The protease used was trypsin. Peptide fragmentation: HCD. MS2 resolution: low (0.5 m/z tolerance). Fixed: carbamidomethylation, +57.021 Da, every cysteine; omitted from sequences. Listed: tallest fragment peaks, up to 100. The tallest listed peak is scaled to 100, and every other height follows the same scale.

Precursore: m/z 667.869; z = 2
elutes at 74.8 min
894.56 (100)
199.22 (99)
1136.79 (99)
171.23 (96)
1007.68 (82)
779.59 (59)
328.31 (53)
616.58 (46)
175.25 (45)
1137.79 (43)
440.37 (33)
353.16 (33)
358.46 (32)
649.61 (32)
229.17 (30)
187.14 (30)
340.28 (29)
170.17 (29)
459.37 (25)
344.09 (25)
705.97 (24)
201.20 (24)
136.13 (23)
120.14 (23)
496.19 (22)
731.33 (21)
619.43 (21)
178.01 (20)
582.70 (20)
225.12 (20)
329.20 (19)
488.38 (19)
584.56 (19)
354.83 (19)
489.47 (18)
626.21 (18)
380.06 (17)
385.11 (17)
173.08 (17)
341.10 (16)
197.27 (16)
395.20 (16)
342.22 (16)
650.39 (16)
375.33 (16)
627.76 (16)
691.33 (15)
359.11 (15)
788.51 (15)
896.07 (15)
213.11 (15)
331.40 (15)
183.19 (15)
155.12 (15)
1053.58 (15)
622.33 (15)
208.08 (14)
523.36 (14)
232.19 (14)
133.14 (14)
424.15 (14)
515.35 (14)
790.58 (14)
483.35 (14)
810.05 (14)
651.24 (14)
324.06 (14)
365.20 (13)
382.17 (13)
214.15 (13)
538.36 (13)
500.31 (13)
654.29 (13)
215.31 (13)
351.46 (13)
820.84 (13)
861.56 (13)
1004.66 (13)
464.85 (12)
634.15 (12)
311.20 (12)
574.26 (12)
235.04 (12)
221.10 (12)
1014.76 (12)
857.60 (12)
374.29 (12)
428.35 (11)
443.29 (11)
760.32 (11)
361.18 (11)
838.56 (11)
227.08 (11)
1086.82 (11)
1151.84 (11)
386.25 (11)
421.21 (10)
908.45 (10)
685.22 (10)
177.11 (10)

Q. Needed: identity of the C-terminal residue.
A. Arginine, symbol R.

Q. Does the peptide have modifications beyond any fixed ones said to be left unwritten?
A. Modifications to report: none.

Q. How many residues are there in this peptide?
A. 11 residues in total.

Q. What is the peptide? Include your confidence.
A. VVELDYQLTVR
Reliability: near certain, 99%

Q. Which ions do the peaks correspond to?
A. 894.56 y7+ | 199.22 b2+ | 1136.79 y9+ | 171.23 a2+ | 1007.68 y8+ | 779.59 y6+ | 328.31 b3+ | 616.58 y5+ | 175.25 y1+ | 1137.79 y9+ iso1 | 136.13 immonium Y | 488.38 y4+ | 375.33 y3+ | 538.36 b5-H2O+

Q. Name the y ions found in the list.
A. y1, y3, y4, y5, y6, y7, y8 and y9.